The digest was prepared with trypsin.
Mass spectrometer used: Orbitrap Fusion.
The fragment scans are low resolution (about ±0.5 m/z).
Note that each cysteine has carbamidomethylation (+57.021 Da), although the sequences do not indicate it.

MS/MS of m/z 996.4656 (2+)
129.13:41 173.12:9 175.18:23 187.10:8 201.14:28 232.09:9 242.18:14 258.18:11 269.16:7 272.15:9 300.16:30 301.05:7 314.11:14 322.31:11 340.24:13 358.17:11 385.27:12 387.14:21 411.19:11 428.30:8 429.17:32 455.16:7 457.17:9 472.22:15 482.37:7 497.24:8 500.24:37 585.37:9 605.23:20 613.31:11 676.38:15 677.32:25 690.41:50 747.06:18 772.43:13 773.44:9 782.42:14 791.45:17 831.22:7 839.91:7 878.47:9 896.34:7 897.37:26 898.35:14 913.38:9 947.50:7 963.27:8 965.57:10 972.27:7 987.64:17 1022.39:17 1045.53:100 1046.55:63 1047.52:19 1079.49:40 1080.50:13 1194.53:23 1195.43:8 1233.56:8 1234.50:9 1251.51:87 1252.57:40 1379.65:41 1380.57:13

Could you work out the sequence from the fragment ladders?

The neutral mass is 1990.917 Da for the 2+ precursor at m/z 996.4656.

The y series goes from the C-terminus, and its starting value is water plus a proton (19.018):
y1 175.18: +156.16 = R
y ion 605.23: +430.05 = a gap, not read here
y ion 791.45: +186.22 = W
y ion 878.47: +87.02 = S
y ion 965.57: +87.10 = S
y ion 1022.39: +56.82 = G
y ion 1079.49: +57.10 = G
y ion 1194.53: +115.04 = D
y ion 1251.51: +56.98 = G
y ion 1379.65: +128.14 = K/Q
From: last y ion; to: whole peptide (MH+); difference: 612.27 = a gap, not read here

For the b series, read from the N-terminus and start from a proton (1.007):
b2 201.14: +200.13 = maybe A + E, or L/I + S, or T + V; order not shown
b3 314.11: +112.97 = L/I
b4 429.17: +115.06 = D
b5 500.24: +71.07 = A
b6 613.31: +113.07 = L/I
b ion 913.38: +300.07 = maybe H + Y, or N + W; order not shown

What the steps support is (200.13 Da)LDAL(K/Q)GDGGSSW(430.05 Da)R; they leave the rest open. Any L could be I.

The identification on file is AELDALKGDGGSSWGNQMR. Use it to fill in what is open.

Gap 200.13 -> AE (200.080)
Gap 430.05 -> GNQM (430.163)
Whole peptide: calculated 1990.917 Da, measured 1990.917.

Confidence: 0.99
Interpreted peaks:
- y1, 175.18
- y5, 605.23
- y6, 791.45
- y7, 878.47
- y8, 965.57
- y9, 1022.39
- y10, 1079.49
- y11, 1194.53
- y12, 1251.51
- y13, 1379.65
- y13²⁺, 690.41
- y14²⁺, 747.06
- y15²⁺, 782.42
- y16²⁺, 839.91
- b2, 201.14
- b3, 314.11
- b4, 429.17
- b5, 500.24
- b6, 613.31
- b9, 913.38
- y8-H2O, 947.50
- y12-H2O, 1233.56
- y12-NH3, 1234.50
- b4-H2O, 411.19
- b5-H2O, 482.37
- a2, 173.12
- a5, 472.22
- a6, 585.37
- p-H2O²⁺, 987.64
- y10 13C, 1080.50
- y11 13C, 1195.43
- y12 13C, 1252.57
- y13 13C, 1380.57